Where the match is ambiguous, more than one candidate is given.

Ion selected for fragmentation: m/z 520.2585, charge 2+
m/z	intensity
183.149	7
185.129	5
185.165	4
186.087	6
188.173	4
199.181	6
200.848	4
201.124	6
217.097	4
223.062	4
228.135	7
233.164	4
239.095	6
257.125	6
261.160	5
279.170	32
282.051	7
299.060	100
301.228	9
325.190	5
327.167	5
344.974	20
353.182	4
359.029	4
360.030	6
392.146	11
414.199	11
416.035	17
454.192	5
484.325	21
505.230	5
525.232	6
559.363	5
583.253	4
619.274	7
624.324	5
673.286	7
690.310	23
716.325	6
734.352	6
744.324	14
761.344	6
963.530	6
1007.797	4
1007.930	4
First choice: FEDLNAALF (0.99)
Theoretical neutral mass: 1038.5022 Da
Error: +0.2 ppm
Intensity explained: 29%
Cleavages seen: 5 of 8
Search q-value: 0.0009
Specificity: one end was not made by the enzyme
Fragment annotation:
m/z 279.170: y2+
m/z 392.146: b3+
m/z 505.230: b4+
m/z 619.274: b5+
m/z 690.310: b6+
m/z 761.344: b7+
m/z 261.160: y2-H2O+
m/z 673.286: b6-NH3+
m/z 744.324: b7-NH3+
m/z 257.125: int NAA
m/z 414.199: int DLNA

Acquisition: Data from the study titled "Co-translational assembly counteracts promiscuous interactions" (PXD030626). The sample was prepared from Saccharomyces cerevisiae. Sample details: material: affinity pull-down eluate. Digest: trypsin. Acquisition was done on Orbitrap Fusion Lumos. Multiply charged fragments may be listed at their singly charged m/z, since the data were charge-deconvoluted.